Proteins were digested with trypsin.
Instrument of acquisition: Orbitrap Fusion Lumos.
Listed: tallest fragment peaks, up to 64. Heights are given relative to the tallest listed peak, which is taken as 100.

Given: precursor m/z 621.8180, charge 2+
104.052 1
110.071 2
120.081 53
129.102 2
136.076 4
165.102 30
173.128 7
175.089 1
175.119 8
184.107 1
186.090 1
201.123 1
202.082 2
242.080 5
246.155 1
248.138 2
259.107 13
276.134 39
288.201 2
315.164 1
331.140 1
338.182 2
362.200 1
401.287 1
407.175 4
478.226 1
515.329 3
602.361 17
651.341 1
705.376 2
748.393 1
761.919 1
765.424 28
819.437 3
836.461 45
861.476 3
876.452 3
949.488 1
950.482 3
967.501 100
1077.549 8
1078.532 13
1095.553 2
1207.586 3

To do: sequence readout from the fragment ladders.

Neutral precursor mass: 1241.621 Da, from m/z 621.8180 at charge 2+.

y ladder as read from the C-terminus, with water plus a proton (19.018) as the base:
y1 175.119: +156.101 = R
y2 288.201: +113.082 = L/I
y3 401.287: +113.086 = L/I
y4 515.329: +114.042 = N
y5 602.361: +87.032 = S
y6 765.424: +163.063 = Y
y7 836.461: +71.037 = A
y8 967.501: +131.040 = M
y9 1095.553: +128.052 = Q
Between the last y ion and the whole peptide (MH+): 147.08 = F

Reading from the N-terminal end, the b series starts at a proton (1.007):
b2 276.134: +275.127 = tentatively F + Q, or K + M(+15.99), order unknown
b3 407.175: +131.041 = M

With a calculated mass of 1241.623 Da, FQMAYSNLLR is the matched peptide. The mass differences alone cannot distinguish L from I.

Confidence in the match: very high
Interpreted peaks: y1 175.119, y2 288.201, y3 401.287, y4 515.329, y5 602.361, y6 765.424, y7 836.461, y8 967.501, y9 1095.553, b2 276.134, b3 407.175, y6-NH3 748.393, y7-NH3 819.437, y8-H2O 949.488, y8-NH3 950.482, y9-H2O 1077.549, y9-NH3 1078.532, b2-NH3 259.107, a2 248.138, SN internal 202.082, SNL internal 315.164, QMA internal 331.140, YSNL internal 478.226, M immonium 104.052, F immonium 120.081, Y immonium 136.076